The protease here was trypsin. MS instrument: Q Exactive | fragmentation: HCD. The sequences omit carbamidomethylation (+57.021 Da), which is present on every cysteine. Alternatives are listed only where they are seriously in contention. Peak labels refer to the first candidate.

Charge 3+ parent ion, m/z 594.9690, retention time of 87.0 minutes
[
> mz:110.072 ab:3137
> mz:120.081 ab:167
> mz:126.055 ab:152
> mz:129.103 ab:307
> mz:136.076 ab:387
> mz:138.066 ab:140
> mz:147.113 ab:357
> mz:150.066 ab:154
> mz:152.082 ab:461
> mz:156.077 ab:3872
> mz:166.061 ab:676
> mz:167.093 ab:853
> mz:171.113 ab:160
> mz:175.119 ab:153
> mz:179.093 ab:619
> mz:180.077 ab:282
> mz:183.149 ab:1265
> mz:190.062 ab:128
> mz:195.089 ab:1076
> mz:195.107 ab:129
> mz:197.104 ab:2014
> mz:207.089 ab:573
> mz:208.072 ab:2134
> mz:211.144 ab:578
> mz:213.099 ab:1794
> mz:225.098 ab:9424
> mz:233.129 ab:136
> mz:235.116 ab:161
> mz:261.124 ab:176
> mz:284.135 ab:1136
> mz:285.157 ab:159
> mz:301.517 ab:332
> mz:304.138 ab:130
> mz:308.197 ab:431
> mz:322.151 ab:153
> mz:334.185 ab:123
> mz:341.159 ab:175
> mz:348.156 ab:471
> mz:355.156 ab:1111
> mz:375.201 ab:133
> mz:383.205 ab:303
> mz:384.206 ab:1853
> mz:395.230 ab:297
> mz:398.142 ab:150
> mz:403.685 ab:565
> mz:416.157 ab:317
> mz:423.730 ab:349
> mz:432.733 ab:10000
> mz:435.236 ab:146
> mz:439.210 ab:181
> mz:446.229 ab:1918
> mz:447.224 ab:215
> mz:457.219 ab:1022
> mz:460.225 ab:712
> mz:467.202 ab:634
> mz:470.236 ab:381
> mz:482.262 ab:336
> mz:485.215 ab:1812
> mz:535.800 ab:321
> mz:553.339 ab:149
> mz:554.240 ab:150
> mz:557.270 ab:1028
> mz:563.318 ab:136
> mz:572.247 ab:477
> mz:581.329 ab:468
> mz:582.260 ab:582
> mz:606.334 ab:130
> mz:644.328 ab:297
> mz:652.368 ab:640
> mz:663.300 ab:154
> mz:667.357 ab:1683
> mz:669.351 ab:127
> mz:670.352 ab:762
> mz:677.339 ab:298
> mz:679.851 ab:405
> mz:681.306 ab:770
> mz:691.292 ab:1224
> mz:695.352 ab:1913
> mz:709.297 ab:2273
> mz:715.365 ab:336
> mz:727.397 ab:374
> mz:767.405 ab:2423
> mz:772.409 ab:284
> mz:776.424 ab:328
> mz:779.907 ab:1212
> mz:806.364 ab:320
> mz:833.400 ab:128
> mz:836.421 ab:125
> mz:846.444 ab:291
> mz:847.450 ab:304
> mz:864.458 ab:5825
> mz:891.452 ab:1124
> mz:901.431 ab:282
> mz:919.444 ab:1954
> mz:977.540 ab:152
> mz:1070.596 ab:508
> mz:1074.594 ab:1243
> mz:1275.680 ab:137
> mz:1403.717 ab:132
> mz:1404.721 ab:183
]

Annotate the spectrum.
y1 +H = 156.077 | y2 +G = 213.099 | y3 +A = 284.135 | y4 +V = 383.205 | y5 +S = 470.236 | y6 +S = 557.270 | y7 +L = 670.352 | y8 +P = 767.405 | y8 2+ = 384.206 | y9 +P = 864.458 | y9 2+ = 432.733 | y10 +L = 977.540 | y11 +P = 1074.594 | y12 2+ +H = 606.334 | y15 2+ +PYS = 779.907 | b2 +SH = 225.098 | b3 +P = 322.151 | b4 +Y = 485.215 | b5 +S = 572.247 | b6 2+ +H = 355.156 | b7 +P = 806.364 | b7 2+ = 403.685 | b8 +L = 919.444 | b8 2+ = 460.225 | y1-H2O = 138.066 | y2-H2O = 195.089 | y8-H2O 2+ = 375.201 | y9-H2O = 846.444 | y9-H2O 2+ = 423.730 | b2-H2O = 207.089 | b3-H2O = 304.138 | b4-H2O = 467.202 | b5-H2O = 554.240 | b6-H2O = 691.292 | b8-H2O = 901.431 | a2 = 197.104 | a4 = 457.219 | a8 = 891.452 | internal VA = 171.113 | internal PL-CO = 183.149 | internal PL = 211.144 | internal PY-CO = 233.129 | internal PY = 261.124 | internal PLP = 308.197 | internal PYS = 348.156 | internal PPLS = 395.230 | internal SHPL = 435.236 | internal PPLSS = 482.262 | internal PPLSSV = 581.329 | internal PYSHPL = 695.352 | imm. H = 110.072 | imm. Y = 136.076 | y9-H2O isotope = 847.450

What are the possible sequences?
SHPYSHPLPPLSSVAGH (firm)

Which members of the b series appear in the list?
b2, b3, b4, b5, b6, b7 and b8.

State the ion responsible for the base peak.
m/z 432.733 = y9 2+; the last 9 residues (PPLSSVAGH), charge 2+.

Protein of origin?
Fos-related antigen 2 (FOSL2, P18625, Gallus gallus), residues 78 to 94.